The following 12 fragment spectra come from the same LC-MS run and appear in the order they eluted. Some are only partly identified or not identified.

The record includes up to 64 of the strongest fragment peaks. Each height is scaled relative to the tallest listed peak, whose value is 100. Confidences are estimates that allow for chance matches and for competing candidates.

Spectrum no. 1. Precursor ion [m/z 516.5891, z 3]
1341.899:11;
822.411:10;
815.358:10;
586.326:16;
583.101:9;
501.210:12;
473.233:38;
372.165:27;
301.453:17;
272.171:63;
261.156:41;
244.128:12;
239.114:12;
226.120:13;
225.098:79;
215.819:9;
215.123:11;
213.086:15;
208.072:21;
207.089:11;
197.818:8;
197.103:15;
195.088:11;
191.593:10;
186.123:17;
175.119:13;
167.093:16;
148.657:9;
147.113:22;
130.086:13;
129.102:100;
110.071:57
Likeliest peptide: SHFETSSGKLPDNK picked at isotope +1 (confidence 99%)
Formula: C66H103N19O24
Calculated mass: 1545.7423 Da
Matched intensity: 65%
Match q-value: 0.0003
Precursor neutral mass: 1546.745 Da (M+1 peak)
Marked peaks:
* 129.102 = y1-H2O+
* 225.098 = b2+
* 110.071 = imm H
* 261.156 = y2+
* 473.233 = y4+
* 372.165 = b3+
* 147.113 = y1+
* 186.123 = int(GK)
* 586.326 = y5+
* 213.086 = int(PD)
* 197.103 = a2+
* 130.086 = y1-NH3+
* 244.128 = y2-NH3+
* 501.210 = b4+
* 207.089 = b2-H2O+

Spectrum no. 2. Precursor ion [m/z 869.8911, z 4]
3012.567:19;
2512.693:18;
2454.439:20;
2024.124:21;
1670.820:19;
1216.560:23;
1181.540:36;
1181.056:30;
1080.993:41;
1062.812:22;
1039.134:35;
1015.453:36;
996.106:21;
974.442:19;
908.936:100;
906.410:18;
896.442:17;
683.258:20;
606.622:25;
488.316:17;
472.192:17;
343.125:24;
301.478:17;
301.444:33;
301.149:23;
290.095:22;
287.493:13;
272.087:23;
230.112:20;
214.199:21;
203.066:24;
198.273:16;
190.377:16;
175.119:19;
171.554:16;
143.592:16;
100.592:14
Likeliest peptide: SDSAAGGESSGHATVSQEPSGC(cam)SNQRPTEDLTVR picked at isotope +2 (confidence 90%)
Formula: C136H220N46O59S
Calculated mass: 3473.5349 Da
Matched intensity: 41%
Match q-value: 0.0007
Precursor neutral mass: 3475.535 Da (M+2 peak)
Marked peaks:
* 908.936 = y16++
* 1080.993 = y19++
* 1181.056 = y21++
* 343.125 = b4-H2O+
* 203.066 = b2+
* 272.087 = b3-H2O+
* 1216.560 = y22++
* 290.095 = b3+
* 996.106 = y28+++
* 230.112 = int(SAA)
* 175.119 = y1+
* 488.316 = y4+

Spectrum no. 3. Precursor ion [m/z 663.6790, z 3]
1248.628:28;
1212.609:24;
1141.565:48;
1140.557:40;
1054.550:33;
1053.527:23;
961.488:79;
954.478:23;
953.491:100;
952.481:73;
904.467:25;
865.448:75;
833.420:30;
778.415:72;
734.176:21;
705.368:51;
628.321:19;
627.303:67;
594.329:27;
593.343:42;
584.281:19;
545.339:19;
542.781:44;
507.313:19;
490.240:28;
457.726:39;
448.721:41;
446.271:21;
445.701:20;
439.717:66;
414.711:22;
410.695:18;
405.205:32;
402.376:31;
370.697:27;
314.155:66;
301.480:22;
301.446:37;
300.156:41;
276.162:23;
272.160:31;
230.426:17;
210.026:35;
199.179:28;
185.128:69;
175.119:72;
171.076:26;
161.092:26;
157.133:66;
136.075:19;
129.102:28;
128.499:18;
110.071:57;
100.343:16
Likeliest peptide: RMTTHLSSLGAQC(cam)VIASR picked at isotope +1 (confidence 99%)
Formula: C81H142N28O26S2
Calculated mass: 1987.0091 Da
Matched intensity: 37%
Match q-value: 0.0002
Precursor neutral mass: 1988.015 Da (M+1 peak)
Marked peaks:
* 961.488 = y9+
* 175.119 = y1+
* 627.303 = b5+
* 314.155 = b5++
* 110.071 = imm H
* 705.368 = y6+
* 542.781 = b10++
* 448.721 = b8-H2O++
* 457.726 = b8++
* 405.205 = b7-H2O++
* 272.160 = int(IAS)
* 833.420 = y7+
* 1248.628 = y12+
* 490.240 = b4+
* 370.697 = b6++
* 904.467 = y8+
* 446.271 = y4+
* 545.339 = y5+

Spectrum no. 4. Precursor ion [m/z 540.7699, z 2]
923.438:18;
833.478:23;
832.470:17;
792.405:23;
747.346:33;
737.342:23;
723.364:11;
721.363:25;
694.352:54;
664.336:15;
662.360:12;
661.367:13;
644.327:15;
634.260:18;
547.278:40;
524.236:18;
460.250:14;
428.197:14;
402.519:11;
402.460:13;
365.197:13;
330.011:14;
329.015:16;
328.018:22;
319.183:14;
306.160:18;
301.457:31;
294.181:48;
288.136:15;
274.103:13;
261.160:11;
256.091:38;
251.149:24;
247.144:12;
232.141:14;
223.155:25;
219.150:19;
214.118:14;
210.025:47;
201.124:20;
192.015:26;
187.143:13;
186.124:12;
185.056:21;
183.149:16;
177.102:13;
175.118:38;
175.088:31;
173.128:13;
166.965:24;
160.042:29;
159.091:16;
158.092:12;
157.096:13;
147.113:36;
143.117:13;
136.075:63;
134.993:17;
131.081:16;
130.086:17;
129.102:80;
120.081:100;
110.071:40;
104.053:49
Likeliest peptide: GVMAGPMAAFK picked at isotope +1 (confidence 99%)
Formula: C48H78N12O12S2
Calculated mass: 1078.5304 Da
Matched intensity: 28%
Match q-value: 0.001
Precursor neutral mass: 1079.525 Da (M+1 peak)
Marked peaks:
* 120.081 = imm F
* 129.102 = a2+
* 104.053 = imm M
* 294.181 = y2+
* 147.113 = y1+
* 721.363 = y7+
* 792.405 = y8+
* 923.438 = y9+
* 130.086 = y1-NH3+
* 664.336 = y6+
* 288.136 = b3+
* 157.096 = b2+

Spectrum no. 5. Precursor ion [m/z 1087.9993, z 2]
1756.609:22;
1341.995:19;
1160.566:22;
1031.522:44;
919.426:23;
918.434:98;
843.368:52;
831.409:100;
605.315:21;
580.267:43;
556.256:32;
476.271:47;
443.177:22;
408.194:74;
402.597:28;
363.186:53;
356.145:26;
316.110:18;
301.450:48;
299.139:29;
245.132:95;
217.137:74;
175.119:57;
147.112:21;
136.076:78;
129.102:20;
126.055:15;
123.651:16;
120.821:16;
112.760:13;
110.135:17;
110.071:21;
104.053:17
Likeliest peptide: MLYYGEEQELSPEEISEK picked at isotope +1 (confidence 99%)
Formula: C95H144N20O36S
Calculated mass: 2172.9773 Da
Matched intensity: 66%
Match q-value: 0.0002
Precursor neutral mass: 2173.984 Da (M+1 peak)
Marked peaks:
* 831.409 = y7+
* 918.434 = y8+
* 245.132 = b2+
* 136.076 = imm Y
* 217.137 = a2+
* 408.194 = b3+
* 363.186 = y3+
* 476.271 = y4+
* 1031.522 = y9+
* 556.256 = int(PEEIS)
* 356.145 = int(PEE)
* 1160.566 = y10+
* 443.177 = int(SPEE)
* 147.112 = y1+
* 605.315 = y5+
* 129.102 = y1-H2O+
* 104.053 = imm M

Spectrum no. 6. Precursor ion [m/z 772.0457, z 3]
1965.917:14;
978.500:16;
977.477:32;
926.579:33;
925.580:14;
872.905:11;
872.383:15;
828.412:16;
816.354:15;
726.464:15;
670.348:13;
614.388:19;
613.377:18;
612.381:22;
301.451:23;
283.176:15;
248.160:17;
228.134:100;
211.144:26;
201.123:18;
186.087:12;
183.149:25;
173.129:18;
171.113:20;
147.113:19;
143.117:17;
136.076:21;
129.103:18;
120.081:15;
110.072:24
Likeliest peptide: VAGMPLISSTC(cam)HMVSAAYTSTK picked at isotope +2 (confidence 90%)
Formula: C98H162N26O32S3
Calculated mass: 2311.1011 Da
Matched intensity: 60%
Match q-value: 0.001
Precursor neutral mass: 2313.115 Da (M+2 peak)
Marked peaks:
* 228.134 = b3+
* 977.477 = y18++
* 211.144 = int(PL)
* 183.149 = int(PL-CO)
* 110.072 = imm H
* 136.076 = imm Y
* 171.113 = b2+
* 147.113 = y1+
* 173.129 = int(IS-CO)
* 201.123 = int(IS)
* 129.103 = y1-H2O+
* 248.160 = y2+
* 143.117 = a2+
* 828.412 = y8+
* 670.348 = y6+

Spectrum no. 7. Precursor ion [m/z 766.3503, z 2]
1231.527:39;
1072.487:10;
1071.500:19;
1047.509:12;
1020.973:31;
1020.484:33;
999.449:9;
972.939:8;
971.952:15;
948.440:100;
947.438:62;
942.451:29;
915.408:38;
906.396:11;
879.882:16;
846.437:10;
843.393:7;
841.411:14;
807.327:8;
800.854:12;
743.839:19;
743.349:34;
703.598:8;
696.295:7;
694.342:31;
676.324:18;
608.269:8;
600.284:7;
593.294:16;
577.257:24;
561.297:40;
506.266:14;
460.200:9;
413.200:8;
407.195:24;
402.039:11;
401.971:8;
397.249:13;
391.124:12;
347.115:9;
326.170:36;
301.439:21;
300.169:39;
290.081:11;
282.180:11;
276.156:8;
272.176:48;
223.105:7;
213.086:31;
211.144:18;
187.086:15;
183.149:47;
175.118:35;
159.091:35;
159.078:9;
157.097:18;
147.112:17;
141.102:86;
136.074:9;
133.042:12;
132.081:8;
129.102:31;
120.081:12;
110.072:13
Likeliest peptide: IWC(cam)ETFTSVMEK picked at isotope +1 (confidence 99%)
Formula: C68H103N15O21S2
Calculated mass: 1529.6894 Da
Matched intensity: 30%
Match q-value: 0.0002
Precursor neutral mass: 1530.686 Da (M+1 peak)
Marked peaks:
* 272.176 = a2+
* 300.169 = b2+
* 1231.527 = y10+
* 159.091 = imm W
* 129.102 = y1-H2O+
* 694.342 = y6+
* 942.451 = y8+
* 407.195 = y3+
* 1071.500 = y9+
* 147.112 = y1+
* 593.294 = y5+
* 841.411 = y7+
* 506.266 = y4+
* 391.124 = int(C(cam)ET)
* 133.042 = imm C(cam)
* 120.081 = imm F
* 460.200 = b3+
* 276.156 = y2+

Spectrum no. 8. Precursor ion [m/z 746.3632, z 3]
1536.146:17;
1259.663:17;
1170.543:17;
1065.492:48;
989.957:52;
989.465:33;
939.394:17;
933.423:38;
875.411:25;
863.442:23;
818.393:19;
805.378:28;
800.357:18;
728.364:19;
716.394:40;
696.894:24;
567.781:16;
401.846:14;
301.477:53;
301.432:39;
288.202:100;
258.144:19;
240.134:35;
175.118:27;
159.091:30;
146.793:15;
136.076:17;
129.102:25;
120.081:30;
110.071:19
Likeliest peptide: GSILDDQLRGDPYWSEDLR picked at isotope +2 (confidence 80%) / GSILDDQ(deam)LRGDPYWSEDLR picked at isotope +1 (confidence 10%)
The 1 Da shift has two readings: isotope or deamidation.
Precursor neutral mass: 2236.068 Da (M+2 peak)
Marked peaks (best match):
* 288.202 = y2+
* 1065.492 = y8+
* 240.134 = b3-H2O+
* 989.465 = y16++
* 159.091 = imm W
* 805.378 = y6+
* 175.118 = y1+
* 875.411 = y14++
* 258.144 = b3+
* 136.076 = imm Y

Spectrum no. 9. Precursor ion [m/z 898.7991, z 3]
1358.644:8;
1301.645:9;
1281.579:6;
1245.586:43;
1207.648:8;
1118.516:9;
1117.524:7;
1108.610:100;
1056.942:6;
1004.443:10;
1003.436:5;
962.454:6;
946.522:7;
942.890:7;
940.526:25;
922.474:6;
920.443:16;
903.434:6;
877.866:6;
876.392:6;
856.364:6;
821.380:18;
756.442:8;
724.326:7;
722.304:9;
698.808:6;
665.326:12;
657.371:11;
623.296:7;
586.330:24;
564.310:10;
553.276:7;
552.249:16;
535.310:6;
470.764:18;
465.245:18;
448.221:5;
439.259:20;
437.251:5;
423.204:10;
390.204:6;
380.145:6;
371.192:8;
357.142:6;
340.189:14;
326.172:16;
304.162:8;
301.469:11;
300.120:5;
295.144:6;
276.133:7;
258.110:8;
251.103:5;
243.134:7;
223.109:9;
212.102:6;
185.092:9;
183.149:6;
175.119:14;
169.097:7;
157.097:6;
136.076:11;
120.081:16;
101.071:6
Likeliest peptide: FFQELPGSDPGPNVVPAPSVAPSAVGR picked at isotope +2 (confidence 85%)
Formula: C122H186N32O37
Calculated mass: 2691.3657 Da
Matched intensity: 46%
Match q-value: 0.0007
Precursor neutral mass: 2693.375 Da (M+2 peak)
Marked peaks:
* 1108.610 = y12+
* 940.526 = y10+
* 586.330 = y6+
* 470.764 = y10++
* 465.245 = int(PGPNV)
* 120.081 = imm F
* 552.249 = b4+
* 340.189 = int(ELP)
* 175.119 = y1+
* 665.326 = b5+
* 657.371 = y7+
* 1004.443 = b9-NH3+
* 423.204 = b3+
* 1118.516 = b10+
* 371.192 = int(QEL)
* 756.442 = y8+
* 295.144 = b2+
* 101.071 = imm Q
* 357.142 = int(PGSD)
* 300.120 = int(SDP)

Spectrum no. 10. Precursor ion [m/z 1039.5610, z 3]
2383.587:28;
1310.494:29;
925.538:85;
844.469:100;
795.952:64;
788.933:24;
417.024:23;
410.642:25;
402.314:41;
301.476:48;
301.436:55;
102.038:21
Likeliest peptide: ELTLEDLEVTGQVPPPLQETPGPALTTLR picked at isotope +2 (confidence 60%)
Precursor neutral mass: 3115.661 Da (M+2 peak)
Marked peaks:
* 844.469 = y16++
* 925.538 = y9+
* 795.952 = y15++

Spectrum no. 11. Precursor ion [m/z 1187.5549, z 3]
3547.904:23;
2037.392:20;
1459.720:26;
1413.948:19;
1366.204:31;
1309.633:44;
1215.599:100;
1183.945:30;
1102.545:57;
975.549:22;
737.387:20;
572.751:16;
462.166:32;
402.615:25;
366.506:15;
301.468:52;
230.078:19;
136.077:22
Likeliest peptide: NDYSYWLSTPEPMPMSMAPITGDSIRPFISR picked at isotope +1 (confidence 55%)
Precursor neutral mass: 3559.643 Da (M+1 peak)
Marked peaks:
* 1215.599 = y22++
* 1102.545 = y20++
* 1309.633 = y24++
* 462.166 = b4-H2O+
* 1366.204 = y25++
* 136.077 = imm Y
* 230.078 = b2+

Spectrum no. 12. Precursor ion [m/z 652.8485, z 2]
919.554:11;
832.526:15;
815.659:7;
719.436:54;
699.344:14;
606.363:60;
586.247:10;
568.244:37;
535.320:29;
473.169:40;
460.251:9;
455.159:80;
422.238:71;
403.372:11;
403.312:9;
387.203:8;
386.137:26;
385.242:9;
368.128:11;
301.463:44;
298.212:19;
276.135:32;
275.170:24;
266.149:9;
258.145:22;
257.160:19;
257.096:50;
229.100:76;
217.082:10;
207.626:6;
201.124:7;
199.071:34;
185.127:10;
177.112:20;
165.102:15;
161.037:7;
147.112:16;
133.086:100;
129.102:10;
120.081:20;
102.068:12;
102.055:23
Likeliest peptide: C(pyrocam)IESLIAIFQK (confidence 75%)
Precursor neutral mass: 1303.682 Da
Marked peaks:
* 455.159 = b4-H2O+
* 229.100 = a2+
* 422.238 = y3+
* 606.363 = y5+
* 719.436 = y6+
* 257.096 = b2+
* 473.169 = b4+
* 568.244 = b5-H2O+
* 199.071 = int(ES-H2O)
* 276.135 = int(FQ)
* 535.320 = y4+
* 386.137 = b3+
* 275.170 = y2+
* 102.055 = imm E
* 258.145 = y2-NH3+
* 120.081 = imm F
* 257.160 = y2-H2O+
* 298.212 = int(LIA)
* 147.112 = y1+
* 832.526 = y7+
* 699.344 = b6+
* 919.554 = y8+
* 368.128 = b3-H2O+
* 586.247 = b5+
* 217.082 = int(ES)
* 185.127 = int(IA)
* 129.102 = y1-H2O+
* 460.251 = int(AIFQ)
* 385.242 = int(SLIA)
* 201.124 = int(SL)

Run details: Taxon: Sus scrofa domesticus. Proteolysis was carried out with trypsin. Measured on Q Exactive HF (HCD).